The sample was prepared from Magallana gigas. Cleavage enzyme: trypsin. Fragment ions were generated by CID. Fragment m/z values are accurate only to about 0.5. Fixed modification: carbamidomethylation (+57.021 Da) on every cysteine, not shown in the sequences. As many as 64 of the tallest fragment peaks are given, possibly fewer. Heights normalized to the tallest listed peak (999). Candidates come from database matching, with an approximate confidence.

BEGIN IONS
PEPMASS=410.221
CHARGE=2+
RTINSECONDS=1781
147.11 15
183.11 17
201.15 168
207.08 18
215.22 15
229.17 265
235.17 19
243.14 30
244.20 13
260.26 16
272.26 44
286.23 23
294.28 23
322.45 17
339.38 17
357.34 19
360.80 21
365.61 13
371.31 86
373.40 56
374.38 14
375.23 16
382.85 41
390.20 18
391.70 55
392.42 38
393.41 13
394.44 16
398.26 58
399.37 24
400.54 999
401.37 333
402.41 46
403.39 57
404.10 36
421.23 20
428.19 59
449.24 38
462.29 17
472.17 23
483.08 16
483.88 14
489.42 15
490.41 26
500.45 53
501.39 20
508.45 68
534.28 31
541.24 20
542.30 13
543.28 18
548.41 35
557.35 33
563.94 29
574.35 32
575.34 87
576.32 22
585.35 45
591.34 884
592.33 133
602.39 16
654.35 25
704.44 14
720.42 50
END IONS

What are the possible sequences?
VEGYVPR
Conf.: 0.98

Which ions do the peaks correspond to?
201.15 (a(2)), 229.17 (b(2)), 272.26 (y(2)), 286.23 (b(3)), 360.80 (y(6)^2+), 371.31 (y(3)), 421.23 (a(4)), 449.24 (b(4)), 534.28 (y(4)), 548.41 (b(5)), 574.35 (y(5)-17), 591.34 (y(5)), 592.33 (y(5) isotope), 720.42 (y(6))

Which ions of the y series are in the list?
y2, y3, y4, y5 and y6.